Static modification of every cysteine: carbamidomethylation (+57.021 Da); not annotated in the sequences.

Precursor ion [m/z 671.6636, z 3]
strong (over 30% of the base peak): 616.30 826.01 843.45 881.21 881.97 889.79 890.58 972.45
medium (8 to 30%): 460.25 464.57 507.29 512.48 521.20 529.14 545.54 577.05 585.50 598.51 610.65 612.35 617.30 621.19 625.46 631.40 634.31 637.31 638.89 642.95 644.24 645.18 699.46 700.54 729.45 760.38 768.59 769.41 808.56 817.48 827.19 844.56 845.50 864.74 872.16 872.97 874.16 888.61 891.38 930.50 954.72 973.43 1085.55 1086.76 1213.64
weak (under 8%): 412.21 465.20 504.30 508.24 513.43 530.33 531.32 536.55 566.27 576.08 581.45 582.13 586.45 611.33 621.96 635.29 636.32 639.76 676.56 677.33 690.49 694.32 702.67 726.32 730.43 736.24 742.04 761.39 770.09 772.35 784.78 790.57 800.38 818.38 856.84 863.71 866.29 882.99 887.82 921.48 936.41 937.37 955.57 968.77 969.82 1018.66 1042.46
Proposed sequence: SM(+15.99)QNWHQLENLSNFIK(+8.01), 99%
Modifications: oxidation on M2 and a heavy SILAC label on K16; Chemical formula: C82[13C]6H133N23[15N]2O27S; Monoisotopic mass: 2011.9665 Da; Error: +1.2 ppm; From protein: Calponin-2 (CNN2, Q99439)
Assignments: 529.14: y4, 616.30: y5, 729.45: y6, 843.45: y7, 972.45: y8, 1085.55: y9, 1213.64: y10, 826.01: y13^2, 889.79: y14^2, 521.20: b8^2, 699.46: b11^2, 645.18: b5-18, 642.95: b10^2 or y15^3, 617.30: y5 13C, 730.43: y6 13C, 844.56: y7 13C, 973.43: y8 13C

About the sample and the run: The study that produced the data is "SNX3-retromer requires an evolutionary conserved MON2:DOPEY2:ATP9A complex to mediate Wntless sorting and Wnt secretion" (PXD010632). Sampled organism(s): Homo sapiens. Conditions of this sample: strain: RPE-1; material: cell lysate; extract: GFP nanotrap immunoprecipitation; silac channels: GFP (light), GFP-SNX3 (medium), GFP-SNX12 (heavy). The peptides result from digestion with trypsin. Instrument used: LTQ Orbitrap Velos. Fragmentation used: CID. Fragment m/z values are accurate only to about 0.5.